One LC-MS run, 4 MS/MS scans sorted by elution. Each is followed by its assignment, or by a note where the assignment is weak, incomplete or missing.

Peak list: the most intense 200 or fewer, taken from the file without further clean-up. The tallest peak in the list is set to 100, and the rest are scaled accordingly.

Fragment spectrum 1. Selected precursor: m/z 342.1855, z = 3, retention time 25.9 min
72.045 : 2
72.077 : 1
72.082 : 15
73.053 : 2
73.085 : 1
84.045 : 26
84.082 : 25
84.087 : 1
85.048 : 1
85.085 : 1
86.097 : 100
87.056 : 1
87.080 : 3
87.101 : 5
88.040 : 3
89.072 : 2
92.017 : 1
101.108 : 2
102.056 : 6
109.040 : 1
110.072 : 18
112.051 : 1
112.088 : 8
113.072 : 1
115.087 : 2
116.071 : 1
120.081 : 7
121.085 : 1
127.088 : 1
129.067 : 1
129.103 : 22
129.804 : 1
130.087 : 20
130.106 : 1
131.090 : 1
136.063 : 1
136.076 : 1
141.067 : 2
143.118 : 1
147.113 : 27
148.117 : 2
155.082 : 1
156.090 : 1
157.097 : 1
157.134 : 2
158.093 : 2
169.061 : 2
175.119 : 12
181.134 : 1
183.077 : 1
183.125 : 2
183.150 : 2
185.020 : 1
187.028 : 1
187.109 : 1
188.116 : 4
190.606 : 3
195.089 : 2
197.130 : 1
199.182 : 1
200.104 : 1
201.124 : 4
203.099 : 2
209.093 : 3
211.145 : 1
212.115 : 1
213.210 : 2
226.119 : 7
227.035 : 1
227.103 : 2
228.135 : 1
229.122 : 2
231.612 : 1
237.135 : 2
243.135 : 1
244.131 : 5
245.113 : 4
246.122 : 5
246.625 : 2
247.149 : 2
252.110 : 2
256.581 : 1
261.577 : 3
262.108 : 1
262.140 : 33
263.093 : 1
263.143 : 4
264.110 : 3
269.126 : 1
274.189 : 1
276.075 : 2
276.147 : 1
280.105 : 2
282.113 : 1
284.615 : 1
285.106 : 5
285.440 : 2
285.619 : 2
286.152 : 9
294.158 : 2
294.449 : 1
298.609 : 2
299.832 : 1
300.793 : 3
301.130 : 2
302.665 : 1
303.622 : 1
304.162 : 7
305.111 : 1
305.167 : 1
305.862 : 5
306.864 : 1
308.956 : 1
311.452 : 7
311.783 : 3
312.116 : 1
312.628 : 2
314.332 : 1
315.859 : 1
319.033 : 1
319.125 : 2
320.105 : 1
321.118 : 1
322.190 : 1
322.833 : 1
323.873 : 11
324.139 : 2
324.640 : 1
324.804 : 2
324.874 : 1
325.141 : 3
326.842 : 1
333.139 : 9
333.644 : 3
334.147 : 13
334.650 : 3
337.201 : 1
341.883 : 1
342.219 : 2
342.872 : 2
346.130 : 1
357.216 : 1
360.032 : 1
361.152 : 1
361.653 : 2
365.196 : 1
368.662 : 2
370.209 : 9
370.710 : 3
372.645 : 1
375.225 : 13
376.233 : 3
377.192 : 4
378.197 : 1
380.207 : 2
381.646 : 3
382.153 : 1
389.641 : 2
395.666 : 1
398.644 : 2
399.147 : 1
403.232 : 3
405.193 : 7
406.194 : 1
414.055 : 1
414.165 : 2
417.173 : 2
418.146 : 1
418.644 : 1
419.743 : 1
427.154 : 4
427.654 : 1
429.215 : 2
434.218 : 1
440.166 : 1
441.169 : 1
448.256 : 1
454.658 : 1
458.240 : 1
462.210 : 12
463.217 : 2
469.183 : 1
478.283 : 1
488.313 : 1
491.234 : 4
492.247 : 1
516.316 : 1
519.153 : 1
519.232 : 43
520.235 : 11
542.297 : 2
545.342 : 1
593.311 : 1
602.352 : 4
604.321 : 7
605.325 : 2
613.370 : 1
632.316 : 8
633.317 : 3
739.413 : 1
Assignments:
- 86.097: Imm-L/I
- 519.232: b6-H2O
- 262.140: y2
- 147.113: y1
- 84.045: Imm-E-H2O
- 84.082: Imm-K-NH3
- 129.103: y1-H2O
- 130.087: y1-NH3
- 110.072: Imm-H
- 72.082: Imm-V
- 375.225: y3
- 462.210: b5-H2O
- 520.235: b6-H2O 13C
- 370.209: y7++
- 632.316: b7-H2O
- 405.193: b4-H2O
- 102.056: a1
- 244.131: y2-H2O
- 87.101: Imm-L/I 13C
- 245.113: y2-NH3
- 263.143: y2 13C
- 188.116: y3++
- 602.352: y6
- 370.710: y7++ 13C
- 633.317: b7-H2O 13C
- 101.108: Imm-K
- 463.217: b5-H2O 13C
- 169.061: b2-H2O
- 237.135: int(VH)
- 252.110: int(HGG)
- 148.117: y1 13C
- 203.099: b4-H2O++
- 195.089: int(HG)
- 294.158: int(GVH)
- 365.196: int(HGGL)
- 488.313: y4
- 228.135: int(GGL)
- 448.256: y9++
- 269.126: b6++
- 419.743: y8++
- 406.194: b4-H2O 13C
- 157.097: int(GV)
- 85.085: Imm-K-NH3 13C
- 73.085: Imm-V 13C
- 739.413: y7
- 130.106: y1-H2O 13C
- 85.048: Imm-E-H2O 13C
- 131.090: y1-NH3 13C
- 357.216: y3-H2O
- 231.612: b5-H2O++
Best hit: EGVHGGLIN[Deamidated]K
Estimated confidence: 0.99
Other possibilities: -
Cleavages seen: 8 of 9; From protein: Profilin-1 (PFN1, P07737); Protein positions: 117-126; Species: Homo sapiens

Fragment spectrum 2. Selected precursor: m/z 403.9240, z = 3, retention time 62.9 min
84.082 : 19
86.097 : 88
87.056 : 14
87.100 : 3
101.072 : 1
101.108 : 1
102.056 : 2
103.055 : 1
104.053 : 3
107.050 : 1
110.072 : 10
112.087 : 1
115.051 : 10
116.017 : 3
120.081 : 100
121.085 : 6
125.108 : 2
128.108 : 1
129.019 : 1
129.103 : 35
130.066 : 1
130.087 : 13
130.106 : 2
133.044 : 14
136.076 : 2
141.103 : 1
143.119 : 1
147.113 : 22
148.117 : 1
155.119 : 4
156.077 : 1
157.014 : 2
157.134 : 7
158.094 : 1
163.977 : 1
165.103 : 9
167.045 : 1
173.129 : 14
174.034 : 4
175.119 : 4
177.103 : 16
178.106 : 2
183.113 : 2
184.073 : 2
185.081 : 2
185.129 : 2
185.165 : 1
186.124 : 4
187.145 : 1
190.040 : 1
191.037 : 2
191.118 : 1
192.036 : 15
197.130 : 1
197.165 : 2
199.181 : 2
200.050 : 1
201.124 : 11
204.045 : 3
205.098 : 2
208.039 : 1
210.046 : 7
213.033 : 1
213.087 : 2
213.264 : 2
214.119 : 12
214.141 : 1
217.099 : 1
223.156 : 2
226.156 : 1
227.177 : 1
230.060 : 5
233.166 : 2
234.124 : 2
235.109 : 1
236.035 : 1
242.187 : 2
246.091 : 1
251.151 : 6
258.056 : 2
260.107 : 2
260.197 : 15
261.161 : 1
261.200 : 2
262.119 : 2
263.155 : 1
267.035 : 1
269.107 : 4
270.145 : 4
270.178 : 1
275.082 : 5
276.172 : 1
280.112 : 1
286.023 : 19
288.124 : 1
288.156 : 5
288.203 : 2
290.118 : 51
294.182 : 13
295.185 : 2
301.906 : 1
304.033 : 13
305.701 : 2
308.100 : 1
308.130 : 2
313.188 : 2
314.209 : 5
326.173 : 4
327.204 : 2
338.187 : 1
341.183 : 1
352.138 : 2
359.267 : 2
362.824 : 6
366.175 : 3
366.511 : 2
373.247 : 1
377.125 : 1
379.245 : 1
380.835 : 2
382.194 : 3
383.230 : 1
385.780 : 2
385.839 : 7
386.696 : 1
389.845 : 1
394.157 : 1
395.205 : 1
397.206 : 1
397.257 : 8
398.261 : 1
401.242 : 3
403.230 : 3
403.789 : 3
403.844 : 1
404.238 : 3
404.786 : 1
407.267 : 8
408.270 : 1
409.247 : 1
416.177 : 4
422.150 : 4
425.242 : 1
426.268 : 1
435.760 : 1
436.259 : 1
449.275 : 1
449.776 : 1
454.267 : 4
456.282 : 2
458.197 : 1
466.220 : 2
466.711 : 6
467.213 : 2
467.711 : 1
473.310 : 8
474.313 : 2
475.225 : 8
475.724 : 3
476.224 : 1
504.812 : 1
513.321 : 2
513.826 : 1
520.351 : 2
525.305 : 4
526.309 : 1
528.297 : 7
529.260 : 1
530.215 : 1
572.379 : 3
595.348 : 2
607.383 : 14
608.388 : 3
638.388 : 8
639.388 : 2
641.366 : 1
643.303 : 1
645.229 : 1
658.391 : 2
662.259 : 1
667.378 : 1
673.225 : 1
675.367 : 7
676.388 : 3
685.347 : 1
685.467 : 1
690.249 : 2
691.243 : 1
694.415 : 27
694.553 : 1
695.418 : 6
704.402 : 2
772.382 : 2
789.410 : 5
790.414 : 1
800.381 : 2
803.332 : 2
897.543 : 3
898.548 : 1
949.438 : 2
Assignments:
- 86.097: Imm-L/I
- 129.103: y1-H2O
- 147.113: y1
- 84.082: Imm-K-NH3
- 260.197: y2
- 87.056: Imm-N
- 130.087: y1-NH3
- 473.310: y4
- 638.388: b6
- 157.134: a2
- 326.173: int(PDL)
- 525.305: b5
- 454.267: int(LKPD)
- 572.379: y5
- 897.543: y8
- 87.100: Imm-L/I 13C
- 242.187: y2-H2O
- 513.321: y9++
- 639.388: b6 13C
- 185.129: b2
- 313.188: int(VNV)
- 456.282: y4-NH3
- 474.313: y4 13C
- 327.204: int(LVN)
- 359.267: y3
- 130.106: y1-H2O 13C
- 261.200: y2 13C
- 101.108: Imm-K
- 148.117: y1 13C
- 898.548: y8 13C
- 449.275: y8++
- 526.309: b5 13C
- 263.155: b5++
- 341.183: int(KPD)
- 449.776: y8++ 13C
- 425.242: int(PDLV)
- 513.826: y9++ 13C
- 685.467: y6
- 504.812: y9-NH3++
- 197.130: b4-NH3++
Best hit: ALKPDLVNVIK
Estimated confidence: 0.99
Other possibilities: -
Cleavages seen: 8 of 10; From protein: DNA polymerase alpha catalytic subunit (POLA1, P09884); Protein positions: 520-530; Species: Homo sapiens; Termini: one end was not made by the enzyme

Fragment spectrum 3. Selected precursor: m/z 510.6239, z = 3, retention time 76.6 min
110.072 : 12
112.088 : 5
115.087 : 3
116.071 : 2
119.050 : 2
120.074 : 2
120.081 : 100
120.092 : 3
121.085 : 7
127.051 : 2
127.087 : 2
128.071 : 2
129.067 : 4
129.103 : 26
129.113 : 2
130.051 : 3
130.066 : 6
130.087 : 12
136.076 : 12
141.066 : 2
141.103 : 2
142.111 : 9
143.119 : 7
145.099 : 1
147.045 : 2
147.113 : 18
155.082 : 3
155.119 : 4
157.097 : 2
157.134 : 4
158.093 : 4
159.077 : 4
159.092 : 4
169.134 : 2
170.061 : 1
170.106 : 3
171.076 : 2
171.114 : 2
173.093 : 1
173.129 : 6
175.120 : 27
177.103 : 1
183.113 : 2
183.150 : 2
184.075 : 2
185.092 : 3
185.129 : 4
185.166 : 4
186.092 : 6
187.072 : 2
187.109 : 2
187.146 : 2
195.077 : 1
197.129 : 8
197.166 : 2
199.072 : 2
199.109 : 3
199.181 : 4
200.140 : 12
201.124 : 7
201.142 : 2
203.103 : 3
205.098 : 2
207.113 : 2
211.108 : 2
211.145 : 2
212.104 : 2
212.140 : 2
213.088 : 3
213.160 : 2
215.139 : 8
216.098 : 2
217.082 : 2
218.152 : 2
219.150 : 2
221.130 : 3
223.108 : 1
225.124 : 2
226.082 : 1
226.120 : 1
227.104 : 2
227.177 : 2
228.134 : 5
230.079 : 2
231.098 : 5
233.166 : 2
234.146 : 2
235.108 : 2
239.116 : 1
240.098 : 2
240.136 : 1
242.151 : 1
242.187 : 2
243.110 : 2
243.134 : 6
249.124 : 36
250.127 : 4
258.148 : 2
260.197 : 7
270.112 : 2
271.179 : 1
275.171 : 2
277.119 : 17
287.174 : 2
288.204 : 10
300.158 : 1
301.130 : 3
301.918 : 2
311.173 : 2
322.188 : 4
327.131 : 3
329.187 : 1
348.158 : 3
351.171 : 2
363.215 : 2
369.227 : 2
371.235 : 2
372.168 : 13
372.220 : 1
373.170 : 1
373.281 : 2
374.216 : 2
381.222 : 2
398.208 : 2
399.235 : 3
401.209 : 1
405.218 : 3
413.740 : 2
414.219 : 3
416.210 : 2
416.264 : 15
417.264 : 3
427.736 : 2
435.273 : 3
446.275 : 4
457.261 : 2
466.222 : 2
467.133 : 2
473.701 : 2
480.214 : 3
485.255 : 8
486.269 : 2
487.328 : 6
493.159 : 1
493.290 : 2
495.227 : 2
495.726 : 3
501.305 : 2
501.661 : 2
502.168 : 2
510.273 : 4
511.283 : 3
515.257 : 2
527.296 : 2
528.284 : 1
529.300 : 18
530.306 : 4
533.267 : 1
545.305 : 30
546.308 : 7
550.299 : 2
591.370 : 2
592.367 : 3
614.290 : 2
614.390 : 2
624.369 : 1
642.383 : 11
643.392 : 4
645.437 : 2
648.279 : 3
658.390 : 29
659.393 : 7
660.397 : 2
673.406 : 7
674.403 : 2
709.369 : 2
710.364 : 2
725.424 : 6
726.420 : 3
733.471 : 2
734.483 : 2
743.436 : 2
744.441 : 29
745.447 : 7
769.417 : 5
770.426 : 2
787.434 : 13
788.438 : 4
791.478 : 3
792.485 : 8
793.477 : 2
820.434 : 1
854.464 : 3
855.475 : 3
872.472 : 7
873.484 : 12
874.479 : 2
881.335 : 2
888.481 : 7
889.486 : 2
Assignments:
- 545.305: y4
- 658.390: y5
- 175.120: y1
- 529.300: b5
- 416.264: y3
- 787.434: y6
- 642.383: b6
- 288.204: y2
- 659.393: y5 13C
- 546.308: y4 13C
- 888.481: y7
- 872.472: b8
- 725.424: b7-H2O
- 769.417: y6-H2O
- 112.088: Imm-R-NH3
- 788.438: y6 13C
- 158.093: y1-NH3
- 530.306: b5 13C
- 643.392: b6 13C
- 854.464: b8-H2O
- 417.264: y3 13C
- 855.475: b8-H2O 13C
- 399.235: y3-NH3
- 743.436: b7
- 527.296: y4-H2O
- 427.736: b8-H2O++
- 363.215: b7-H2O++
- 889.486: y7 13C
- 242.187: b2
- 660.397: y5 13C2
- 770.426: y6-H2O 13C
- 129.113: Imm-R
- 614.390: a6
- 501.305: a5
- 372.220: b7++
- 528.284: y4-NH3
- 271.179: y2-NH3
- 624.369: b6-H2O
Best hit: KLESALTELEQLR
Estimated confidence: 0.99
Other possibilities: -
Cleavages seen: 9 of 12; From protein: Nucleoprotein TPR (TPR, P12270); Protein positions: 582-594; Species: Homo sapiens; Termini: one end was not made by the enzyme

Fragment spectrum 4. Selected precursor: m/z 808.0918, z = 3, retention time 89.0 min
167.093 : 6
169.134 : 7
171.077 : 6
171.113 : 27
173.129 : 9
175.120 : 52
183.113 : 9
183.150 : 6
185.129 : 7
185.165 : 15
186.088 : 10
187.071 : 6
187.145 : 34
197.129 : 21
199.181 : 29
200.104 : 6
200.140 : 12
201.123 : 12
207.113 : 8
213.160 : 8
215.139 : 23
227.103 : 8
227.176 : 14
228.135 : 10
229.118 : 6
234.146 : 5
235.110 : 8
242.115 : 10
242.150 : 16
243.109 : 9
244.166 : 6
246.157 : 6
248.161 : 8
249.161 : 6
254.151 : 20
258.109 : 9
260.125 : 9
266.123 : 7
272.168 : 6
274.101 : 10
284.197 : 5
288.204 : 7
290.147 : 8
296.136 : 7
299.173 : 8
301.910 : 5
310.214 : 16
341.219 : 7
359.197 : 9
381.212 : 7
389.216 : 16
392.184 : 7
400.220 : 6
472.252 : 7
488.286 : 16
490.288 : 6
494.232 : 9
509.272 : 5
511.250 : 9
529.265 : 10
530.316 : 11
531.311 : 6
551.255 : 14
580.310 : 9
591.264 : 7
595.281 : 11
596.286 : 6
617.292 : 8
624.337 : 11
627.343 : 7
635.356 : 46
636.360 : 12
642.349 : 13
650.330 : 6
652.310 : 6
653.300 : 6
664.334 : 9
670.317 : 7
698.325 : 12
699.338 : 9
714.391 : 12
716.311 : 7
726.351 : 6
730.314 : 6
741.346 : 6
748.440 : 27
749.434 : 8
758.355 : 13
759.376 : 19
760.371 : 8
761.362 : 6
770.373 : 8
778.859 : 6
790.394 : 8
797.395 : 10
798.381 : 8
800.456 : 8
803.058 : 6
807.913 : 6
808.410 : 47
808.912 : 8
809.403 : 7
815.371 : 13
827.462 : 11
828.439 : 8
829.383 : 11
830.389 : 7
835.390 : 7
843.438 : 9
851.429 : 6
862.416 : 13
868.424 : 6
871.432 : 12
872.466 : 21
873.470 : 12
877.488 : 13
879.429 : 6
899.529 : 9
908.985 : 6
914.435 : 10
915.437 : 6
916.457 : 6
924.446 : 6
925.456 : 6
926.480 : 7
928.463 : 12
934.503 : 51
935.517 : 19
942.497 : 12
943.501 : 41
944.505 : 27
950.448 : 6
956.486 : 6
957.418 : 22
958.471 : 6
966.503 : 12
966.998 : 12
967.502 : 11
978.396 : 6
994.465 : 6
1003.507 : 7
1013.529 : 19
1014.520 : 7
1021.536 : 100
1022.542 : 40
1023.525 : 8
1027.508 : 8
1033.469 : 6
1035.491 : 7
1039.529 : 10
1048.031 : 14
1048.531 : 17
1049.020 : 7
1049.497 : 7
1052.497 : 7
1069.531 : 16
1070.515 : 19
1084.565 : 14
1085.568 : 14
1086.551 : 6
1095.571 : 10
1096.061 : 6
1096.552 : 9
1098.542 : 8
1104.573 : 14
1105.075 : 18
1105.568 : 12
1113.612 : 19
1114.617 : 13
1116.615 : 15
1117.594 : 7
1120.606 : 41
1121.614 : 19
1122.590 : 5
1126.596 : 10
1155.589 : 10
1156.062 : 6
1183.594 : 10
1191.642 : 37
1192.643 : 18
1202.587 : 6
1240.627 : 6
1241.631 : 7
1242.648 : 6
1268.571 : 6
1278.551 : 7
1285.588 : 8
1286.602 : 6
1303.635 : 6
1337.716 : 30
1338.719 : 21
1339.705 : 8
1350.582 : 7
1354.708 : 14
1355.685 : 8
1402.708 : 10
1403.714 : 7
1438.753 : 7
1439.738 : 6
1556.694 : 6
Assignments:
- 187.145: a2
- 1337.716: y13
- 215.139: b2
- 1338.719: y13 13C
- 197.129: b2-H2O
- 1013.529: y9
- 1105.075: y20++ 13C
- 1048.531: y19++ 13C
- 310.214: b3-H2O
- 1084.565: y10
- 1048.031: y19++
- 1085.568: y10 13C
- 1104.573: y20++
- 966.998: y18++ 13C
- 714.391: y6
- 966.503: y18++
- 1105.568: y20++ 13C2
- 942.497: y8
- 967.502: y18++ 13C2
- 827.462: y7
- 1039.529: y19-NH3++
- 1095.571: y20-H2O++
- 843.438: y16-H2O++
- 359.197: y3-H2O
- 1023.525: b19++
- 248.161: y2
- 1014.520: b19-H2O++
- 1438.753: y14
- 627.343: y5
- 490.288: y4
- 908.985: y17++
Best hit: LTLYDIAH[Carbamidomethyl]TPGVAADLSHIETK
Estimated confidence: 0.65
Other possibilities: LTLYD[Carbamidomethyl]IAHTPGVAADLSHIETK - 0.10; other - 0.25
The peaks do not settle the modification site.

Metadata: The specimen is from Homo sapiens. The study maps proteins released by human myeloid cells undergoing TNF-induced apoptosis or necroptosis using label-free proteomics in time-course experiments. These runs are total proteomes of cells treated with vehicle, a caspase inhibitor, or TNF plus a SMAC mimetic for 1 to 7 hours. Sample details: time: 3 h; method: label-free. Proteins were digested with trypsin. Acquired with HCD fragmentation.